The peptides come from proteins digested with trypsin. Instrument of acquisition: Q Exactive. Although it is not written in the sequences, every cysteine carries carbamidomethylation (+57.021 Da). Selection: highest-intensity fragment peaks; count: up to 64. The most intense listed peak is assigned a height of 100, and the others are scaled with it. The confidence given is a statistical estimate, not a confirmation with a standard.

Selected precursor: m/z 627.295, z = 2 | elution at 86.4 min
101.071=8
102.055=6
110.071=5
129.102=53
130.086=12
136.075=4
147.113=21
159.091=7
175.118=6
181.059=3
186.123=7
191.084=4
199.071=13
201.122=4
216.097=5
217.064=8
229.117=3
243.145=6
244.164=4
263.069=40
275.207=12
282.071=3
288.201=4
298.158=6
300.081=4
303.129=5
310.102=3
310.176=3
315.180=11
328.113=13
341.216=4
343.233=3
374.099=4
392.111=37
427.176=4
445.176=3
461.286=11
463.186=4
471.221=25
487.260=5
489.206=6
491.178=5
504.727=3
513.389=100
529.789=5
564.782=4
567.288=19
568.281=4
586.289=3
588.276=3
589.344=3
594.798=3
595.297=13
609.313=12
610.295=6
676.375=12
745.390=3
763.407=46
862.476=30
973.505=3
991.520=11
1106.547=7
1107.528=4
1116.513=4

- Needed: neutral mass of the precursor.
  Taking the proton mass 1.00728 off the m/z and then multiplying by 2 gives 1252.575 Da.

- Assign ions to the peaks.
  101.071 is Q immonium; 102.055 is E immonium; 129.102 is y1-H2O; 130.086 is y1-NH3; 147.113 is y1; 159.091 is W immonium; 199.071 is b2-CH4SO; 263.069 is b2; 275.207 is y2; 303.129 is internal SSQ; 328.113 is b3-CH4SO; 374.099 is b3-H2O; 392.111 is b3; 461.286 is y3; 463.186 is a4; 487.260 is y8-H2O(2+); 489.206 is internal SSQW; 491.178 is b4; 589.344 is y4; 595.297 is parent-CH4SO(2+); 676.375 is y5; 745.390 is y6-H2O; 763.407 is y6; 862.476 is y7; 973.505 is y8-H2O; 991.520 is y8; 1106.547 is y9

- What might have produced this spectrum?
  {"M[+15.9949]DEVSSQWKK": "99%"}

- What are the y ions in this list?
  y1, y2, y3, y4, y5, y6, y7, y8 and y9.

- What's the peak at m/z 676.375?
  The ion y5 gives the peak at m/z 676.375; it corresponds to the last 5 residues (SQWKK), charge 1+.

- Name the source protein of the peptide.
  Spectrin alpha chain, non-erythrocytic 1 (sptan1, A0A8M9PQF2), residues 653 to 662.

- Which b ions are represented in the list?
  b2, b3 and b4.